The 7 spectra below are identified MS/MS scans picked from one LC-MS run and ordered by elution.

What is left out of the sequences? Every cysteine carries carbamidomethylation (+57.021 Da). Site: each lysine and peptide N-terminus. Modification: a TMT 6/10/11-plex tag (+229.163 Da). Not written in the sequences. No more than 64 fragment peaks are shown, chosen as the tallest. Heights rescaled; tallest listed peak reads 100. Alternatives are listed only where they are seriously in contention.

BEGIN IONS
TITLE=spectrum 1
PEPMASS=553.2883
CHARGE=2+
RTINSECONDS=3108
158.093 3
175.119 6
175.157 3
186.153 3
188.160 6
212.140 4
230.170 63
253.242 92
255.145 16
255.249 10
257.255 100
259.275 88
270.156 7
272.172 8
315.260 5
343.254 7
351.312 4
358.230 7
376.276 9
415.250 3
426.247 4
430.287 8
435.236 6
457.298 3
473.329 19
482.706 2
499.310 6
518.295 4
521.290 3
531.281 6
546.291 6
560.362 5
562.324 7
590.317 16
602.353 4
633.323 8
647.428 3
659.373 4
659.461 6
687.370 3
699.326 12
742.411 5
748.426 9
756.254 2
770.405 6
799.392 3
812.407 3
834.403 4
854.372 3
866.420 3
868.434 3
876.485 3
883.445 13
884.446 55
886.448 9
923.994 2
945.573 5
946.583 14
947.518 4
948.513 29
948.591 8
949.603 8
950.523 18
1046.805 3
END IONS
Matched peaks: 158.093 [y_1-NH3] | 175.119 [y_1] | 230.170 [tag ion] | 255.145 [y_2-NH3] | 272.172 [y_2] | 315.260 [a_1] | 343.254 [b_1] | 430.287 [b_2] | 521.290 [prec-CH4SO²⁺] | 562.324 [a_3] | 590.317 [b_3] | 659.373 [a_4] | 687.370 [b_4] | 699.326 [y_6-CH4SO] | 770.405 [b_5-CH4SO] | 834.403 [b_5]
Match: ISCPM(+15.99)PR (0.90)

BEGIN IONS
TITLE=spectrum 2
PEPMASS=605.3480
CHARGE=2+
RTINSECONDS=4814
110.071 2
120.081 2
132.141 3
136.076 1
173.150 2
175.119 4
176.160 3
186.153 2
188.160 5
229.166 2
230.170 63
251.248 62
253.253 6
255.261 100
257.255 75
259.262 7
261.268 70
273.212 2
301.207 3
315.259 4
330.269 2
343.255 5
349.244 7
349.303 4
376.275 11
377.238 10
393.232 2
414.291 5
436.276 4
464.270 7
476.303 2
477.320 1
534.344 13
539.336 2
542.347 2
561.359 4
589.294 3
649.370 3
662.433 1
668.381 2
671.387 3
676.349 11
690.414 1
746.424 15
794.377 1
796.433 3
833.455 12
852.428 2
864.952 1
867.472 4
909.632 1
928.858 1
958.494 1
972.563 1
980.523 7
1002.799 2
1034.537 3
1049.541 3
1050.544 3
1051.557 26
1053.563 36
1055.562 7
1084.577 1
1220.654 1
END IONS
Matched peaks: 120.081 [imm F] | 230.170 [tag ion] | 349.244 [a_1] | 376.275 [y_1] | 377.238 [b_1] | 436.276 [a_2] | 464.270 [b_2] | 477.320 [y_2] | 534.344 [y_3] | 649.370 [y_4] | 676.349 [b_4] | 746.424 [y_5] | 833.455 [y_6]
Match: FSPDGTK (0.90)

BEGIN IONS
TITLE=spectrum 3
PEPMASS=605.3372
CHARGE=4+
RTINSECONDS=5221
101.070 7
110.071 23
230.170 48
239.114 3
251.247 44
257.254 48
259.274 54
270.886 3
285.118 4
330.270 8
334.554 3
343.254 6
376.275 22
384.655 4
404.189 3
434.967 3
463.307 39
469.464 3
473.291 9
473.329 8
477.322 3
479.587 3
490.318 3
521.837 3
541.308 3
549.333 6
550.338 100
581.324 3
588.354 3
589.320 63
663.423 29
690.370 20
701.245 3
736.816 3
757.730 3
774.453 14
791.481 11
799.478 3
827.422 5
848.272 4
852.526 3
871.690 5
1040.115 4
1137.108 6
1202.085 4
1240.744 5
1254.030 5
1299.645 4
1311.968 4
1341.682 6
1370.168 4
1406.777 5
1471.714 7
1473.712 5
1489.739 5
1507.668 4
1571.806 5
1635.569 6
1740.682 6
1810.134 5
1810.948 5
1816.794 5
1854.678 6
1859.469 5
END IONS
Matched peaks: 101.070 [imm Q] | 110.071 [imm H] | 230.170 [tag ion] | 239.114 [int(TH)] | 343.254 [b_1] | 376.275 [y_1] | 463.307 [y_2] | 473.291 [int(KD)] | 550.338 [y_3] | 589.320 [b_3] | 663.423 [y_4] | 690.370 [b_4] | 774.453 [y_5-NH3] | 791.481 [y_5] | 827.422 [b_5]
Match: LMDTHKDQAEQISSK (0.99)

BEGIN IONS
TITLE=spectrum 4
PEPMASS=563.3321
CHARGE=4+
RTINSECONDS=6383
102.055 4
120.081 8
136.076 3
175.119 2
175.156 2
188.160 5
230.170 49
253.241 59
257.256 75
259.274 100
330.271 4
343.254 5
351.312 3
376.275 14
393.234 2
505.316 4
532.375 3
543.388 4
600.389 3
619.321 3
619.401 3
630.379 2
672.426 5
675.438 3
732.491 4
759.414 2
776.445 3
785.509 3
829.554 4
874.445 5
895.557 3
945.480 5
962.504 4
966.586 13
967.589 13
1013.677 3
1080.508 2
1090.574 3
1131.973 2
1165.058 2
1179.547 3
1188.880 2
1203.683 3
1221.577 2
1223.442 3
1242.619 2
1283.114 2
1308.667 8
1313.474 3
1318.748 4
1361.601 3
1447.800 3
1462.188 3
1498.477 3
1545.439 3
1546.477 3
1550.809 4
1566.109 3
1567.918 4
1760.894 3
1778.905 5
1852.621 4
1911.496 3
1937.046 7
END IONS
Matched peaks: 102.055 [imm E] | 120.081 [imm F] | 230.170 [tag ion] | 343.254 [b_1] | 376.275 [y_1] | 532.375 [y_2] | 619.321 [y_8²⁺] | 630.379 [y_3-NH3] | 759.414 [y_4-NH3] | 776.445 [y_4] | 829.554 [b_3] | 874.445 [y_5-NH3] | 945.480 [y_6-NH3] | 962.504 [y_6] | 1013.677 [b_5] | 1090.574 [y_7] | 1308.667 [y_9] | 1550.809 [y_11]
Match: LKEIAFQADEDRK (0.90)

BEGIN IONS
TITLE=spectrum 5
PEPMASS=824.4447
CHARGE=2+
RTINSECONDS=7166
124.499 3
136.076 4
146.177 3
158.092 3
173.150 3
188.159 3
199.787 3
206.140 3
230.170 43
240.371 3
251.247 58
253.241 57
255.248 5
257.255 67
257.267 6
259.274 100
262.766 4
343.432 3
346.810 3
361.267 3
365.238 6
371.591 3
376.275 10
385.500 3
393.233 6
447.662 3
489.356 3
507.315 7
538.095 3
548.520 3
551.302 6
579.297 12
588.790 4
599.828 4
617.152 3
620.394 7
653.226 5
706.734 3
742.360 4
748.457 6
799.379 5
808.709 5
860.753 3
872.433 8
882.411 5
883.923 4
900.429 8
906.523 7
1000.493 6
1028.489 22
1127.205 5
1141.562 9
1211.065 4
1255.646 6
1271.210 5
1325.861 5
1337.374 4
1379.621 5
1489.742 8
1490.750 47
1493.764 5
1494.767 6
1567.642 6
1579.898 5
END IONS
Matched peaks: 136.076 [imm Y] | 230.170 [tag ion] | 365.238 [a_1] | 376.275 [y_1] | 393.233 [b_1] | 507.315 [y_2] | 551.302 [a_3] | 579.297 [b_3] | 620.394 [y_3] | 742.360 [b_4] | 748.457 [y_4] | 799.379 [b_5] | 872.433 [a_6] | 882.411 [b_6-H2O] | 900.429 [b_6] | 906.523 [y_6] | 1000.493 [a_7] | 1028.489 [b_7] | 1141.562 [b_8] | 1255.646 [y_9]
Match: YGEYGTQLMK (0.99)

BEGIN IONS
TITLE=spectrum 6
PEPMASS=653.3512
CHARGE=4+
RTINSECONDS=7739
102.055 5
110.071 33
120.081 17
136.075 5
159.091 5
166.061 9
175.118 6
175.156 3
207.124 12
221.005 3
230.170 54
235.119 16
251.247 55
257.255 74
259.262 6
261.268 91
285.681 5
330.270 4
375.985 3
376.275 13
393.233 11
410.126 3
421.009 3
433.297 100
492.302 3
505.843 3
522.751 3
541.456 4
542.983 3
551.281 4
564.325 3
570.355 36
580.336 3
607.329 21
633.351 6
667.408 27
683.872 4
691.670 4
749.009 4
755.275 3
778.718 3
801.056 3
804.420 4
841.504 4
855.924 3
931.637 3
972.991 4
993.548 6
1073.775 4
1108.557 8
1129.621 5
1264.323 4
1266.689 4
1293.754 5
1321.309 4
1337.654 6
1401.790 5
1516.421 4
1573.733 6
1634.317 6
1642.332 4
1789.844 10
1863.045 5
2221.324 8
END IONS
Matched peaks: 102.055 [imm E] | 110.071 [imm H] | 120.081 [imm F] | 136.075 [imm Y] | 159.091 [imm W] | 230.170 [tag ion] | 285.681 [y_3²⁺] | 376.275 [y_1] | 393.233 [b_1] | 433.297 [y_2] | 492.302 [b_2] | 570.355 [y_3] | 607.329 [b_3] | 633.351 [b_6²⁺] | 667.408 [y_4] | 683.872 [b_7²⁺]
Match: YVDKWDTSFEVDPHGK (0.99)

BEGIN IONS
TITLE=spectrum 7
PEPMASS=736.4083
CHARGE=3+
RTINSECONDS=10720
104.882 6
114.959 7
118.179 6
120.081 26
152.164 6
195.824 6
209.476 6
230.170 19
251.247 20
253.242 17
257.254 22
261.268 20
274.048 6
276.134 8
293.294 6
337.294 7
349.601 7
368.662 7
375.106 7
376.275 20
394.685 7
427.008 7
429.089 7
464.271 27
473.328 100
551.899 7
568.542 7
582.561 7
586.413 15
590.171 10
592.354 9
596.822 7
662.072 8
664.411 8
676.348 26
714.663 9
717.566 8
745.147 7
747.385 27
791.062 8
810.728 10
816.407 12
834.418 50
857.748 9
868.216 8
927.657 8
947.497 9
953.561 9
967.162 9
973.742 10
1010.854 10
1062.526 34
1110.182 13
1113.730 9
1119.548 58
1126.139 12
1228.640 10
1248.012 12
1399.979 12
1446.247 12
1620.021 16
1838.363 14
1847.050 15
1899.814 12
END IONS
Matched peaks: 120.081 [imm F] | 230.170 [tag ion] | 276.134 [int(FQ)] | 376.275 [y_1] | 464.271 [b_2] | 473.328 [y_2] | 586.413 [y_3] | 676.348 [b_4] | 747.385 [b_5] | 816.407 [b_6-H2O] | 834.418 [b_6] | 947.497 [b_7] | 1062.526 [b_8] | 1119.548 [b_9]
Match: AYPDASLDGVFQQLPK (0.99)

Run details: Species of origin: Mytilus galloprovincialis. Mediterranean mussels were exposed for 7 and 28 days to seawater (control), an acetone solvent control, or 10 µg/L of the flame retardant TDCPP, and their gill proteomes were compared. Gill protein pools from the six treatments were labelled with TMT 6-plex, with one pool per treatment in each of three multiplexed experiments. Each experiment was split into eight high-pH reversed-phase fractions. The proteins underwent trypsin digestion. The instrument used was LTQ Orbitrap Elite.